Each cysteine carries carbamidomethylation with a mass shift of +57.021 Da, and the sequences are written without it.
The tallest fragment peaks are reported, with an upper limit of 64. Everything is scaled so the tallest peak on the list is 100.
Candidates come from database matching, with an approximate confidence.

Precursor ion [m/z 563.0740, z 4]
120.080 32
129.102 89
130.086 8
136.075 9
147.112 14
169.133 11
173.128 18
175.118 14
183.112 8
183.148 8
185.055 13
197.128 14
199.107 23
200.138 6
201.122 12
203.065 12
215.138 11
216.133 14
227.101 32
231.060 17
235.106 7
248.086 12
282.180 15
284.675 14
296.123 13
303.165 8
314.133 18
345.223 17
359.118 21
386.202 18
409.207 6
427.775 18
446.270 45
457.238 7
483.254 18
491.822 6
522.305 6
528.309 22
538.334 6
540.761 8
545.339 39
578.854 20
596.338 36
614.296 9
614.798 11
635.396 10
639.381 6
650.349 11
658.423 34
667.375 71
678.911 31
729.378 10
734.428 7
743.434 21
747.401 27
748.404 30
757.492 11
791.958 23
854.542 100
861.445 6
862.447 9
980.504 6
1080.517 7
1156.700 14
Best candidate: KQEPIAPESISSKPVIVTGLR
Probability: 99%
Other possibilities: none in contention
Molecular formula: C100H173N27O31; Calculated monoisotopic mass: 2248.2791 Da; Error: -5.4 ppm; From protein: Titin (Ttn, A2ASS6); Position in protein: 34628-34648; Taxon: Mus musculus; Observed mass: 2248.267 Da; Order not fixed by the main ion series: K1-E3, G19-L20
What each peak is: 120.080 is b2-H2O++, 169.133 is int PV-CO, 173.128 is int SI-CO, 175.118 is y1, 183.112 is int SI-H2O, 197.128 is int PV, 199.107 is int EP-CO, 201.122 is int SI, 216.133 is int SK, 227.101 is int EP, 282.180 is int PIA, 296.123 is int PES-H2O, 303.165 is int SSK, 314.133 is int PES, 345.223 is y3, 386.202 is b3, 427.775 is y8++, 446.270 is y4, 483.254 is b4, 491.822 is y9++, 528.309 is y15+++, 545.339 is y5, 578.854 is y11++, 596.338 is b5, 635.396 is y12++, 639.381 is a6, 650.349 is b6-NH3, 658.423 is y6, 667.375 is b6, 678.911 is y13++, 734.428 is y14-H2O++, 743.434 is y14++, 747.401 is b7-NH3, 757.492 is y7, 791.958 is y15++, 854.542 is y8, 980.504 is b9, 1156.700 is y11

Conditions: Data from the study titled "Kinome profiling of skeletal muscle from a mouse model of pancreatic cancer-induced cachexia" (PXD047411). The sample under study is from Mus musculus. Recorded for this sample: strain: C57BL/6J; material: quadriceps muscle; extract: multiplexed kinase inhibitor bead enrichment. Peptides were produced with trypsin as the protease. Acquisition details: instrument Q Exactive HF, fragmentation HCD.